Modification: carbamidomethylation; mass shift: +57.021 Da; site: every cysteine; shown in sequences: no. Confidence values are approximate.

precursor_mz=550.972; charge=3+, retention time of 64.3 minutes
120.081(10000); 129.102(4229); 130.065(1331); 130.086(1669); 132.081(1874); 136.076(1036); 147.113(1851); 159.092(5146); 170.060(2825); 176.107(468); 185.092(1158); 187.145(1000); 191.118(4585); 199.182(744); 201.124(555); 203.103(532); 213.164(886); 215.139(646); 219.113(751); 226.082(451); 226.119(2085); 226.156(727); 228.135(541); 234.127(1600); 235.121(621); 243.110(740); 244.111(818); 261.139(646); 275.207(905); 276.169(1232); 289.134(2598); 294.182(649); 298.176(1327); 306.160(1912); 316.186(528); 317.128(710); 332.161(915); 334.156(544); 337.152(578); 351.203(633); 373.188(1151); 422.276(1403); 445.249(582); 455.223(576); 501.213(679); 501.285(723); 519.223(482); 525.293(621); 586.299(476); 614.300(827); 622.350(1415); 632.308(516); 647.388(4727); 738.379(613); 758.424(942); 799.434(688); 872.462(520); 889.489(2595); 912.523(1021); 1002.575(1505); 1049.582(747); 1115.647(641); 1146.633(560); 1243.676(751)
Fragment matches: 147.113 is y1; 275.207 is y2; 422.276 is y3; 647.388 is y5; 889.489 is y7; 445.249 is y7^2; 1002.575 is y8; 334.156 is b2; 129.102 is y1-18; 130.086 is y1-17; 758.424 is y6-17; 872.462 is y7-17; 306.160 is a2; 185.092 is internal TT-18; 187.145 is internal TL-28; 203.103 is internal TT; 215.139 is internal TL; 226.119 is internal QP; 228.135 is internal IN; 243.110 is internal NQ; 276.169 is internal FK; 298.176 is internal TTL-18; 316.186 is internal TTL; 373.188 is internal PQF; 501.285 is internal PQFK; 120.081 is Imm-F; 159.092 is Imm-W
Peptide call: WFTTLINQPQFKK (confidence 0.99)
Modified residues: none; Molecular formula: C80H119N19O19; Bonds covered: 7 of 12; From protein: Elongation factor-1 gamma (DPMN_094530, A0A9D4L4W7); Protein's organism: Dreissena polymorpha; Neutral mass: 1649.894 Da

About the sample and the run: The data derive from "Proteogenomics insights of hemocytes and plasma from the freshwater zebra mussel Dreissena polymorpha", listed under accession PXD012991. Sample species: Dreissena polymorpha. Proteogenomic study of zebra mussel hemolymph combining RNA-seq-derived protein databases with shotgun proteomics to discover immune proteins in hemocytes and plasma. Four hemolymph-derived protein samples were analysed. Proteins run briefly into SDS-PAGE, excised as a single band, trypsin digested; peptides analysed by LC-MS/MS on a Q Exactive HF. Proteolysis was carried out with trypsin.